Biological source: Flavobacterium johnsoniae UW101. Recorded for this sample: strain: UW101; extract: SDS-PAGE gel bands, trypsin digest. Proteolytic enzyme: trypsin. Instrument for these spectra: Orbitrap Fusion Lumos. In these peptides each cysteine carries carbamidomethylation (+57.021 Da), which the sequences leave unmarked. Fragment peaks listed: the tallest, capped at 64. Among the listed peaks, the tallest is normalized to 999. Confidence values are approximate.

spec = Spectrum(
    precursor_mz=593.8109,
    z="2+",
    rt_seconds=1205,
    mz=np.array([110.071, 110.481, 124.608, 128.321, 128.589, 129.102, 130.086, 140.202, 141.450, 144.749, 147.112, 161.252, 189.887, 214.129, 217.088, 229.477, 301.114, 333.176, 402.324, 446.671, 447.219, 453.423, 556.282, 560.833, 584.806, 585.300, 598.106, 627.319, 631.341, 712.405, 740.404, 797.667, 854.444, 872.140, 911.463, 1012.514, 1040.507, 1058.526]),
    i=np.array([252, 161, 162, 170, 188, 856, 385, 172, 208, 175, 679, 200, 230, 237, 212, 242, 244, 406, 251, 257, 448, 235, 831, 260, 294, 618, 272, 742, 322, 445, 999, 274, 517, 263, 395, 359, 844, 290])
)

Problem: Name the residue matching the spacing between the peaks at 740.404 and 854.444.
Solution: The observed gap, 114.040, agrees with the residue mass of asparagine (N), 114.043.

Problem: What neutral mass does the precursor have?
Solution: M = (m/z − 1.00728) × 2 = 1185.607 Da.

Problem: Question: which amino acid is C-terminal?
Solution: The residue is lysine (K).

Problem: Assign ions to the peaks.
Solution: y1-H2O (129.102) | y1-NH3 (130.086) | y1 (147.112) | b2 (214.129) | int(NGE) (301.114) | y3 (333.176) | y4 (447.219) | b5 (556.282) | parent-H2O 2+ (584.806) | parent-NH3 2+ (585.300) | b6 (627.319) | y6 (631.341) | a7 (712.405) | b7 (740.404) | b8 (854.444) | b9 (911.463) | a10 (1012.514) | b10 (1040.507)

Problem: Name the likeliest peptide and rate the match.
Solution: GRQVDAINGEK [99%]

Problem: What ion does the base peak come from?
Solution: m/z 740.404, ion b7, the first 7 residues (GRQVDAI), charge 1+.

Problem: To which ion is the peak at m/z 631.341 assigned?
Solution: m/z 631.341 represents y6, namely the last 6 residues (AINGEK), charge 1+.

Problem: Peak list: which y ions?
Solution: y1, y3, y4 and y6.

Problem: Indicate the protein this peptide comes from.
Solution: Phosphoribosyltransferase (Fjoh_4547, A5FB68), residues 150 to 160.